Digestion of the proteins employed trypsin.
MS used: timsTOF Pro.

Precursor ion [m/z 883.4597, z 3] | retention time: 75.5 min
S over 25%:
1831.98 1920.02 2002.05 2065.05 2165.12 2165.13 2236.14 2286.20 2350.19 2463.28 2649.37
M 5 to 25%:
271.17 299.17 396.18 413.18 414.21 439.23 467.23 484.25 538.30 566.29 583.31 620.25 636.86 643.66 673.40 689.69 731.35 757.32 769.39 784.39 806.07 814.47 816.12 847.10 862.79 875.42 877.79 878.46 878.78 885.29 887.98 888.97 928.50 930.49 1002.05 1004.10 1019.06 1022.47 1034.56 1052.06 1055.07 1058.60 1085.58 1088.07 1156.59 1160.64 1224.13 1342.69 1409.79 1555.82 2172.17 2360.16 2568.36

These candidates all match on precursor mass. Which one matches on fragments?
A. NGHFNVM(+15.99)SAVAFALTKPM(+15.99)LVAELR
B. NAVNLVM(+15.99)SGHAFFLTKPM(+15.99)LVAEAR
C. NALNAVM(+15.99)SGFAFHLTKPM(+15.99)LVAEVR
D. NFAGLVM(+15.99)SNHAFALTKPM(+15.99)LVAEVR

Answer C: NALNAVM(+15.99)SGFAFHLTKPM(+15.99)LVAEVR. Count of matched b and y ions: 0 for A, 1 for B, 14 for C and 4 for D.

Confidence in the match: 99%
Fragment ions: 271.17 -> a3, 299.17 -> b3, 396.18 -> b4-NH3, 467.23 -> b5-NH3, 484.25 -> b5, 566.29 -> b6-NH3, 583.31 -> b6, 636.86 -> y11(2+), 877.79 -> prec-NH3(3+), 887.98 -> y15(2+), 930.49 -> y8, 1058.60 -> y9, 1088.07 -> b20(2+), 1409.79 -> y12, 1831.98 -> y16, 2002.05 -> y18-CH4SO, 2165.12 -> y19, 2236.14 -> y20, 2286.20 -> y21-CH4SO, 2350.19 -> y21, 2463.28 -> y22